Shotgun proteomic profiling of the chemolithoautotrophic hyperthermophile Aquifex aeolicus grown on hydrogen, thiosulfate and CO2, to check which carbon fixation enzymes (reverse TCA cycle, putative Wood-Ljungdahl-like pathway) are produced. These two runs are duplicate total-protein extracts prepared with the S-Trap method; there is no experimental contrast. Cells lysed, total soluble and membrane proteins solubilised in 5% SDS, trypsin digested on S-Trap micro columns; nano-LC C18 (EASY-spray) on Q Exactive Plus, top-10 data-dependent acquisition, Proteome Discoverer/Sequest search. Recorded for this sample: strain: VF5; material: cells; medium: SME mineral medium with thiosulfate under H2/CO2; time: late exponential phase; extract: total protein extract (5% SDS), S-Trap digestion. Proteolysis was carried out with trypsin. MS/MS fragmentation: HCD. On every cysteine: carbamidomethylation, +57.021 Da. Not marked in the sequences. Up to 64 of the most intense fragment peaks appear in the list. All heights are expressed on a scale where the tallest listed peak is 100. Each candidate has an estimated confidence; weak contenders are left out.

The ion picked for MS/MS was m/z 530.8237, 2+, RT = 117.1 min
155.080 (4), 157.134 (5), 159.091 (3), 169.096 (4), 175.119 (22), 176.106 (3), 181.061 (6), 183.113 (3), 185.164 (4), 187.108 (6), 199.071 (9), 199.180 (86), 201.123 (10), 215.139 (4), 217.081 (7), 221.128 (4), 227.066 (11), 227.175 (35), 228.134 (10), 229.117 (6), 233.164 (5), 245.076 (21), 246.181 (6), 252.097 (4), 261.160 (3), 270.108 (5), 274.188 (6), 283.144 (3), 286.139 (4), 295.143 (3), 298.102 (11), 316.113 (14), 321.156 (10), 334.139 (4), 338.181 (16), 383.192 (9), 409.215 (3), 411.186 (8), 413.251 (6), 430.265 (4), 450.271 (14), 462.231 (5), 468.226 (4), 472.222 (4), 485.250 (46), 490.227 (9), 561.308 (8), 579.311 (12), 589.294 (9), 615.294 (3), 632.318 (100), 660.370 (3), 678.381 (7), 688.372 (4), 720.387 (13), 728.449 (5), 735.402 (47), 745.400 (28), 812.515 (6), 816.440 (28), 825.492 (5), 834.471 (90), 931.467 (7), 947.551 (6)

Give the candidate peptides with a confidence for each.
1) LIVGVEGFVK, 99%

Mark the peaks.
246.18 = y2; 450.27 = y4; 579.31 = y5; 678.38 = y6; 735.40 = y7; 834.47 = y8; 947.55 = y9; 227.18 = b2; 561.31 = y5-H2O; 660.37 = y6-H2O; 199.18 = a2; 286.14 = GVE internal; 334.14 = EGF internal

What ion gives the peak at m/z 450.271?
Identity of m/z 450.271: y4 - the last 4 residues (GFVK), charge 1+.